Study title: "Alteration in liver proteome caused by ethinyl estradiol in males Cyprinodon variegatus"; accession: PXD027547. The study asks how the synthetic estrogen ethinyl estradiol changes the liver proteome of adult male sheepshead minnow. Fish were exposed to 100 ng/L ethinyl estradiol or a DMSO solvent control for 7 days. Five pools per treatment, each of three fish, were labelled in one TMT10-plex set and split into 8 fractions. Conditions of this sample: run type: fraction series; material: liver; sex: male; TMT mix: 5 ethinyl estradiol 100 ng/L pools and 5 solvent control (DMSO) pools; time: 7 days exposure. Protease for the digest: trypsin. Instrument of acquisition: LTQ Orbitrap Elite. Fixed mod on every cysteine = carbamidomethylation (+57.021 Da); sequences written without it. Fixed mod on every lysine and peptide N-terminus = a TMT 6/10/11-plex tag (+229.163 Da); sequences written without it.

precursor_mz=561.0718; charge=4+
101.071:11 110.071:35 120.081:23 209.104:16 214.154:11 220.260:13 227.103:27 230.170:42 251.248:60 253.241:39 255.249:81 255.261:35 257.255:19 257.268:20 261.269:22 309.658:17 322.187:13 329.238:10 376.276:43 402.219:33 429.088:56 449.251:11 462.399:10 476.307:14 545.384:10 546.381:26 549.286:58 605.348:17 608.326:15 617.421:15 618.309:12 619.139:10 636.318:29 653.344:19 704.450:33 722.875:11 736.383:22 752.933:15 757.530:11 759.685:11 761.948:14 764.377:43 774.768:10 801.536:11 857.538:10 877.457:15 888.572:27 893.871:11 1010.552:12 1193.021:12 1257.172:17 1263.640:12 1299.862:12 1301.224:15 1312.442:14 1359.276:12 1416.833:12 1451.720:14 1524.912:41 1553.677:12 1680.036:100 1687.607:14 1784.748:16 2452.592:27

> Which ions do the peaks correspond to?
376.276 is y1 | 546.381 is y3 | 617.421 is y4 | 704.450 is y5 | 888.572 is y7 | 402.219 is b2 | 549.286 is b3 | 636.318 is b4 | 764.377 is b5 | 877.457 is b6 | 618.309 is b4-18 | 608.326 is a4 | 736.383 is a5 | 322.187 is int(LHA) | 101.071 is Imm-Q | 110.071 is Imm-H | 120.081 is Imm-F | 230.170 is intact tag

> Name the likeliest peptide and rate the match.
GDFSQLPELHALSAGLK
Confidence in the match: firm

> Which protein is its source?
Acyl-coenzyme A oxidase (A0A3Q2D1G6), residues 362 to 378; it is shared, with other genes numbering 1.